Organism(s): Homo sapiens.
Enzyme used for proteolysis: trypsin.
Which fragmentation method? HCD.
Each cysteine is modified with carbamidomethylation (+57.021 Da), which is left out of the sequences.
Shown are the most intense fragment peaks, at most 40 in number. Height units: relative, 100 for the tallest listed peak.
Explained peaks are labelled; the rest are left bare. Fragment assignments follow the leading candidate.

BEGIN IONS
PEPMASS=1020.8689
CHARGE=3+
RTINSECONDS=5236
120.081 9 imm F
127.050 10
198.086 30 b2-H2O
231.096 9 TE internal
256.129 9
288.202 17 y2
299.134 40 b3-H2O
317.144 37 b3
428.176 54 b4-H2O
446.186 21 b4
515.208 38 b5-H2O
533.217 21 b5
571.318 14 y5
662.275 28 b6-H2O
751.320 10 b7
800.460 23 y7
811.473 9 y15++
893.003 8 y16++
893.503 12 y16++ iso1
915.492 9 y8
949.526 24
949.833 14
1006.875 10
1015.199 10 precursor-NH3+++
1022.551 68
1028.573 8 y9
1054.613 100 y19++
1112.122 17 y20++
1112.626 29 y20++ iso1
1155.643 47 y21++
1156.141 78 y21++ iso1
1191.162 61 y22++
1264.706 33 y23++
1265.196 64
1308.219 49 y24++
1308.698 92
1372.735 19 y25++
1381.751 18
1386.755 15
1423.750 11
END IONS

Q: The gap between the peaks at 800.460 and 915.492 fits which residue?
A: gap=115.032; residue=aspartate (D); residue mass=115.027

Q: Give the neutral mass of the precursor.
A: 3059.585 Da, calculated as (m/z − 1.00728) × 3.

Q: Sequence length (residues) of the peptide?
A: Residues: 28.

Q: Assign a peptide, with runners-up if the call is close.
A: [Carbamyl]-TATESFASDPILYRPVAVALDTKGPEIR (confident, 99%)